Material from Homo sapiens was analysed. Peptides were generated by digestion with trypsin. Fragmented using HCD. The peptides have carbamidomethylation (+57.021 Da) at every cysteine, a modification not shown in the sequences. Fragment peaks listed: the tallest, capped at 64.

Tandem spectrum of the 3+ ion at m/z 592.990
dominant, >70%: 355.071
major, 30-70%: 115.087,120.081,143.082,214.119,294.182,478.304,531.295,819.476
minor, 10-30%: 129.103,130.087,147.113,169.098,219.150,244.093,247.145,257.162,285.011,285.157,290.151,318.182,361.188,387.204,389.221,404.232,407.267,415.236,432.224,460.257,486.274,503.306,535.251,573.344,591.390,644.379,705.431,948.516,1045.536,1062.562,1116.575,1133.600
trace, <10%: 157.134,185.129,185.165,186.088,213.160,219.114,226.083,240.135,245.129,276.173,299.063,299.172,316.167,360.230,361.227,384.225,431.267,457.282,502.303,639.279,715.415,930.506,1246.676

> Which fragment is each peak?
147.11 is y1; 294.18 is y2; 407.27 is y3; 478.30 is y4; 591.39 is y5; 705.43 is y6; 819.48 is y7; 948.52 is y8; 1062.56 is y9; 1133.60 is y10; 1246.68 is y11; 143.08 is b2; 214.12 is b3; 285.16 is b4; 432.22 is b5; 531.30 is b6; 644.38 is b7; 715.42 is b8; 129.10 is y1-H2O; 130.09 is y1-NH3; 276.17 is y2-H2O; 930.51 is y8-H2O; 1045.54 is y9-NH3; 1116.58 is y10-NH3; 115.09 is a2; 257.16 is a4; 404.23 is a5; 157.13 is internal-LA-CO; 185.13 is internal-LA; 185.17 is internal-VL-CO; 186.09 is internal-AN; 213.16 is internal-VL; 219.11 is internal-AF; 219.15 is internal-FV-CO; 226.08 is internal-NE-H2O; 244.09 is internal-NE; 247.15 is internal-FV; 290.15 is internal-AAF; 299.17 is internal-LAN; 318.18 is internal-AFV; 360.23 is internal-FVL; 361.19 is internal-AAAF; 389.22 is internal-AAFV; 431.27 is internal-AFVL; 120.08 is imm F

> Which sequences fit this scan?
AAAAFVLANENNIALFK (prob. 90%)